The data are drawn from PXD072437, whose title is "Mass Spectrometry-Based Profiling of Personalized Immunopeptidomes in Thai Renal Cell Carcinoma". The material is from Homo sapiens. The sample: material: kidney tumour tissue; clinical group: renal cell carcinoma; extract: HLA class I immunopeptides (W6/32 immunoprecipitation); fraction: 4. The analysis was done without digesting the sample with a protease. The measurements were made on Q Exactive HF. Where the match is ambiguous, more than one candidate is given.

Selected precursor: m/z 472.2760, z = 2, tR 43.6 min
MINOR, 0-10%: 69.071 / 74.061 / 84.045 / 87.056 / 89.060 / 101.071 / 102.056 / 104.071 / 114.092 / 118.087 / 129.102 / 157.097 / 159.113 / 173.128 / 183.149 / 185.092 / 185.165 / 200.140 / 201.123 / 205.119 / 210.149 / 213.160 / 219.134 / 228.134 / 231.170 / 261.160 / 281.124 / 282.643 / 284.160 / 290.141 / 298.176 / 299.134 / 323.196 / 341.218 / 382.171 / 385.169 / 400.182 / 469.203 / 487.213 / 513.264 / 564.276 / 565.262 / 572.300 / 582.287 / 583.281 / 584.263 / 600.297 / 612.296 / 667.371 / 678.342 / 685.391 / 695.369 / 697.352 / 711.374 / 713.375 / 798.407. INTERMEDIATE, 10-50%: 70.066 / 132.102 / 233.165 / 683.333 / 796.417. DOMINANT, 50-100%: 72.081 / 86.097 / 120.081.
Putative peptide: LPSNTSLVI
Confidence: moderate, 75%
Other candidates: LNDAVSIVL - very low, 10%; LNDGITVVL - very low, 10%
More than one sequence is compatible with the scan.
Precursor neutral mass: 942.537 Da
Fragment matches for the first candidate: 70.066 is immonium P | 72.081 is immonium V | 74.061 is immonium T | 86.097 is immonium L/I | 87.056 is immonium N | 114.092 is y1-H2O | 132.102 is y1 | 157.097 is int(PS-CO) | 173.128 is int(SL-CO) | 183.149 is a2 | 185.092 is int(PS) | 201.123 is int(SL) | 213.160 is y2-H2O | 231.170 is y2 | 281.124 is int(PSN-H2O) | 298.176 is b3 | 299.134 is int(PSN) | 400.182 is int(PSNT) | 487.213 is int(PSNTS) | 513.264 is b5 | 572.300 is a6 | 582.287 is b6-H2O | 600.297 is b6 | 685.391 is a7 | 695.369 is b7-H2O | 713.375 is b7